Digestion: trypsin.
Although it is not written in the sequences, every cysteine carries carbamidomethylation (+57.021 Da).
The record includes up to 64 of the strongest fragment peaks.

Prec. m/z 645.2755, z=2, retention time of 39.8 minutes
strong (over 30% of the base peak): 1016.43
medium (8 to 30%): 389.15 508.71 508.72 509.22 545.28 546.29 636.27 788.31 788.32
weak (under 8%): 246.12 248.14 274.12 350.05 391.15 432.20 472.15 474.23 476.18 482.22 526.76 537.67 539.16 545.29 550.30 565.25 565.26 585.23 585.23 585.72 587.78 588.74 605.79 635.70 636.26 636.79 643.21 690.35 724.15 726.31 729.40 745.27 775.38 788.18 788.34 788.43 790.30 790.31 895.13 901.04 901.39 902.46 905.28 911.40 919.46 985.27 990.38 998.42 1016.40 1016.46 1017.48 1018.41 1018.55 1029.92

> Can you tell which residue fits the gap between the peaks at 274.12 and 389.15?
The observed gap, 115.03, agrees with the residue mass of aspartate (D), 115.03.

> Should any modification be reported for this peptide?
Yes - phosphorylation on Y5.

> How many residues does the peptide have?
A total of 9 residues.

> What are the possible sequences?
#1 CLDLY(ph)LCPR [99%]

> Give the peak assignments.
* 432.20 = y(3)
* 545.28 = y(4)
* 788.31 = y(5)
* 901.39 = y(6)
* 1016.43 = y(7)
* 508.72 = y(7)++
* 565.26 = y(8)++
* 274.12 = b(2)
* 389.15 = b(3)
* 745.27 = b(5)
* 998.42 = y(7)-H2O
* 246.12 = a(2)
* 636.27 = p-H2O++
* 472.15 = internal DLY(ph)
* 585.23 = internal LDLY(ph)
* 509.22 = y(7)++ M+1

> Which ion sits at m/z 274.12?
At m/z 274.12 the ion is b(2), which denotes the first 2 residues (CL), charge 1+.